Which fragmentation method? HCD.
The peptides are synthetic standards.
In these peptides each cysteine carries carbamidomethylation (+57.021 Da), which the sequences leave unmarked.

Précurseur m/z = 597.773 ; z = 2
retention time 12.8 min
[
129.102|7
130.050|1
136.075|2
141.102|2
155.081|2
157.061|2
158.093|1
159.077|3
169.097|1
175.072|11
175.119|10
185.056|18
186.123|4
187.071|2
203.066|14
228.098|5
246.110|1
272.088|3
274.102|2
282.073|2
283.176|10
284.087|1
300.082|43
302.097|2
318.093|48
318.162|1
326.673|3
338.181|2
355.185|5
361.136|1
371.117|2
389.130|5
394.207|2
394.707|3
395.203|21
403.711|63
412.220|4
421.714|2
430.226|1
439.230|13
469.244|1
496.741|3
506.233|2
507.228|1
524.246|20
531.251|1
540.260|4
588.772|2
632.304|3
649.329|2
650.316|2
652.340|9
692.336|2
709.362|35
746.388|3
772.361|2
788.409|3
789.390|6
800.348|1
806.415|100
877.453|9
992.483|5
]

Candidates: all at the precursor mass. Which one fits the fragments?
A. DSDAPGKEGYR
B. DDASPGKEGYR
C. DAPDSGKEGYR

The answer is A, DSDAPGKEGYR. In terms of matched b and y ions, the counts are 19 for A, 14 for B and 11 for C.

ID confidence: almost certain
Fragment matches:
m/z 136.075: Imm-Y
m/z 141.102: int AP-CO
m/z 155.081: int PG
m/z 158.093: y(1)-NH3
m/z 159.077: int DA-CO
m/z 169.097: int AP
m/z 175.072: a(2)
m/z 175.119: y(1)
m/z 185.056: b(2)-H2O
m/z 186.123: int GK
m/z 187.071: int DA
m/z 203.066: b(2)
m/z 274.102: int SDA
m/z 283.176: int PGK
m/z 300.082: b(3)-H2O
m/z 318.093: b(3)
m/z 318.162: y(5)-NH3++
m/z 326.673: y(5)++
m/z 338.181: y(2)
m/z 355.185: y(6)++
m/z 361.136: a(4)
m/z 371.117: b(4)-H2O
m/z 389.130: b(4)
m/z 394.707: y(7)-H2O++
m/z 395.203: y(3)
m/z 403.711: y(7)++
m/z 412.220: int PGKE
m/z 430.226: y(8)-H2O++
m/z 439.230: y(8)++
m/z 469.244: int PGKEG
m/z 496.741: y(9)++
m/z 506.233: y(4)-H2O
m/z 524.246: y(4)
m/z 531.251: y(10)-H2O++
m/z 540.260: y(10)++
m/z 588.772: precursor-H2O++
m/z 632.304: int PGKEGY
m/z 652.340: y(5)
m/z 692.336: y(6)-NH3
m/z 709.362: y(6)
m/z 788.409: y(7)-H2O
m/z 789.390: y(7)-NH3
m/z 800.348: b(8)
m/z 806.415: y(7)
m/z 877.453: y(8)
m/z 992.483: y(9)